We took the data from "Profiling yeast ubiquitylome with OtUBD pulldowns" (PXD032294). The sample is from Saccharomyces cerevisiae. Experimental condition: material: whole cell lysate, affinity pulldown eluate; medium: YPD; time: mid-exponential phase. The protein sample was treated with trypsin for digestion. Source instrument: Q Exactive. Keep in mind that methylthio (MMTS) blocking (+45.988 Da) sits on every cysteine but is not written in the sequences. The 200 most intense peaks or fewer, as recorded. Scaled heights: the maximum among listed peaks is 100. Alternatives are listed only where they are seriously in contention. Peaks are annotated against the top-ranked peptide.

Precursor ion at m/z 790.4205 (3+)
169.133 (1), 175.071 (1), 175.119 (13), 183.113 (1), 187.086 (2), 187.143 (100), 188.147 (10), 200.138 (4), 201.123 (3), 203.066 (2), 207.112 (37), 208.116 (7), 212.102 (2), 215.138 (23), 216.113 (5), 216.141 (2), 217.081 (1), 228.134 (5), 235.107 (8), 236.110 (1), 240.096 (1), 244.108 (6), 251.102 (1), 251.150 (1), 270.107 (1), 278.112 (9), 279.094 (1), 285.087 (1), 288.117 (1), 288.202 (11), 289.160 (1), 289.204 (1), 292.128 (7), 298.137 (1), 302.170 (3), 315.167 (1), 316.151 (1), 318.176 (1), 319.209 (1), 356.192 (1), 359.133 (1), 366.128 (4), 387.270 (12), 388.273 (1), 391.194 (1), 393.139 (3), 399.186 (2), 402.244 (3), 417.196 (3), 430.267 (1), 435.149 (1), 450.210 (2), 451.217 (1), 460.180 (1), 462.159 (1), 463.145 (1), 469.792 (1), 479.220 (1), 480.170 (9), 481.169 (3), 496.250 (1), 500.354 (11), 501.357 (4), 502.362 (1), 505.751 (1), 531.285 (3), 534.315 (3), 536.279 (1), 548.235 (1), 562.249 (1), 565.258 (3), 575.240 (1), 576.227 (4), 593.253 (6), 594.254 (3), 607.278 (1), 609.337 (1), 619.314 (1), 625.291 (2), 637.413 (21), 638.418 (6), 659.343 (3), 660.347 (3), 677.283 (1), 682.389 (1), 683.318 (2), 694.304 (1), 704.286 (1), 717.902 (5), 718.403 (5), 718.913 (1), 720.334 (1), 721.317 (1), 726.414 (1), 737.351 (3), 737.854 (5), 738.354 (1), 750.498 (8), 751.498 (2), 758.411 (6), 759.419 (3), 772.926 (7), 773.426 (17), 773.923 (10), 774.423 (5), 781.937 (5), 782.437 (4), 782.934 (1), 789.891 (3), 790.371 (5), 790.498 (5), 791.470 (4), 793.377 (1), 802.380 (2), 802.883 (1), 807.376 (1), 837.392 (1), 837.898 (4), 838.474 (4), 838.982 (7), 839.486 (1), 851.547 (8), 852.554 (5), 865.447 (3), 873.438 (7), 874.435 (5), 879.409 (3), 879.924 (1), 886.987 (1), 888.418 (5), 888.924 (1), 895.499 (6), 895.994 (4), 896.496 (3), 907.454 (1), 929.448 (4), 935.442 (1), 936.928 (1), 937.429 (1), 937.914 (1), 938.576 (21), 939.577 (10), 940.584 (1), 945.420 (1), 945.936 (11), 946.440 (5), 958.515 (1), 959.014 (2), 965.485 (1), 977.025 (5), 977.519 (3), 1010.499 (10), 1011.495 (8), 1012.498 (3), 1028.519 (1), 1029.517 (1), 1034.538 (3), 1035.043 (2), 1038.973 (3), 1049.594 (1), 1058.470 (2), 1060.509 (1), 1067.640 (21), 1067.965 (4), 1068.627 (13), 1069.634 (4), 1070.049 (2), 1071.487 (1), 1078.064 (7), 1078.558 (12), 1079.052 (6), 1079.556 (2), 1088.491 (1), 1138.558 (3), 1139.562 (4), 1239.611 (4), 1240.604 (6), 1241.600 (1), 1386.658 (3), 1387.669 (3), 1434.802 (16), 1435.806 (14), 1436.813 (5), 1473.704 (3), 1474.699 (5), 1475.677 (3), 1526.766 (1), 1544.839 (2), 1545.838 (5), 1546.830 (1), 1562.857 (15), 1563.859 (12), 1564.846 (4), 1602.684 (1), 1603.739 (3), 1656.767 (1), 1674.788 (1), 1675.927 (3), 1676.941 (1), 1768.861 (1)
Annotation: none
Suggested sequence: unassigned
Measured neutral mass: 2368.240 Da